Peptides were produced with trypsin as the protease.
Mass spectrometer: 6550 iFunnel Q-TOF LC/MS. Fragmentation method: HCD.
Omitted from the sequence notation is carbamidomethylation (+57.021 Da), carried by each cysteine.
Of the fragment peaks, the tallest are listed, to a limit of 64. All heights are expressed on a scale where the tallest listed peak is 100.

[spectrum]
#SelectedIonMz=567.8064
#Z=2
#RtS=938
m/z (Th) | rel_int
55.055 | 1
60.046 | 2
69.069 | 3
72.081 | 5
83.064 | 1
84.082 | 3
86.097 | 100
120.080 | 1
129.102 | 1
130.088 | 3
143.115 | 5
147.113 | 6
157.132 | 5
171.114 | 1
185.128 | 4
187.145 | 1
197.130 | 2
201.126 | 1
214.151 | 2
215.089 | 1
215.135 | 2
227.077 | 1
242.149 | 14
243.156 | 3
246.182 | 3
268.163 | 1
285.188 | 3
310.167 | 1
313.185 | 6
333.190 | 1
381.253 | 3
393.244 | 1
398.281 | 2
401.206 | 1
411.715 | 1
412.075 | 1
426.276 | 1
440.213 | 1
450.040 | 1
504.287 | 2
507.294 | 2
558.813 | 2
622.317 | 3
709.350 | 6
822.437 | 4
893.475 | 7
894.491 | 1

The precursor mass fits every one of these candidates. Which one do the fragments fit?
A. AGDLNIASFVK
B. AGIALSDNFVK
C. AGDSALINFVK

The answer is B. Matching b and y ions: 3 for A, 12 for B and 4 for C.

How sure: 99%
Peak assignments: 72.081 [V immonium]; 84.082 [K-NH3 immonium]; 86.097 [L/I immonium]; 120.080 [F immonium]; 129.102 [y1-H2O]; 130.088 [y1-NH3]; 147.113 [y1]; 157.132 [internal-IA-CO]; 171.114 [internal-GI]; 185.128 [internal-IA]; 214.151 [a3]; 242.149 [b3]; 246.182 [y2]; 313.185 [b4]; 393.244 [y3]; 411.715 [y7++]; 426.276 [b5]; 507.294 [y4]; 558.813 [parent-H2O++]; 622.317 [y5]; 709.350 [y6]; 822.437 [y7]; 893.475 [y8]